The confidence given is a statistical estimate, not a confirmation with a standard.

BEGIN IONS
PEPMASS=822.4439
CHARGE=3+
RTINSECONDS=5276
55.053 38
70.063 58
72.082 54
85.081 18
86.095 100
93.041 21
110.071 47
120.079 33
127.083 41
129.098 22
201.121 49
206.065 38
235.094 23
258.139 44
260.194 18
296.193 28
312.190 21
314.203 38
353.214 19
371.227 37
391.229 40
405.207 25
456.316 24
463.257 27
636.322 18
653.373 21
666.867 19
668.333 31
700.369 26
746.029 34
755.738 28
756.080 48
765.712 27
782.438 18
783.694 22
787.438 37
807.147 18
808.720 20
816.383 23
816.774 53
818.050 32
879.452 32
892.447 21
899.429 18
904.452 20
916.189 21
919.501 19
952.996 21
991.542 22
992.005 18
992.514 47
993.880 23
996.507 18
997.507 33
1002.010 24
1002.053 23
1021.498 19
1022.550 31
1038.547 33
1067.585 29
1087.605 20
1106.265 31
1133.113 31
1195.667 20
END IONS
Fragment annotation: imm. P at 70.063, imm. L/I at 86.095, imm. H at 110.071, imm. F at 120.079, b2 at 201.121, int GLS at 258.139, b3-H2O at 296.193, b3 at 314.203, b4-H2O at 353.214, b4 at 371.227, y3 at 391.229, b13^2+ at 666.867, b15^2+ at 787.438, precursor-NH3^3+ at 816.774, y16^2+ at 879.452, b12 at 1195.667
Best candidate: SILGLSHGFLLGHLQSEGLDFPK
Estimated probability: 0.90
Molecular formula: C114H177N29O32 | Theoretical neutral mass: 2464.3114 Da | Error: -0.6 ppm | Bond coverage: 8 of 22 | Measured neutral mass: 2464.310 Da

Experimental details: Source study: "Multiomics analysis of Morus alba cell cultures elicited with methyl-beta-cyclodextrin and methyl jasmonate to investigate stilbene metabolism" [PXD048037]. The sample was obtained from Morus alba. Recorded for this sample: material: suspension culture cells; extract: total protein, phenol extraction, tryptic digest. Cleavage enzyme: trypsin. The peptide ions were fragmented by CID; the mass spectrometer was 6550 iFunnel Q-TOF LC/MS.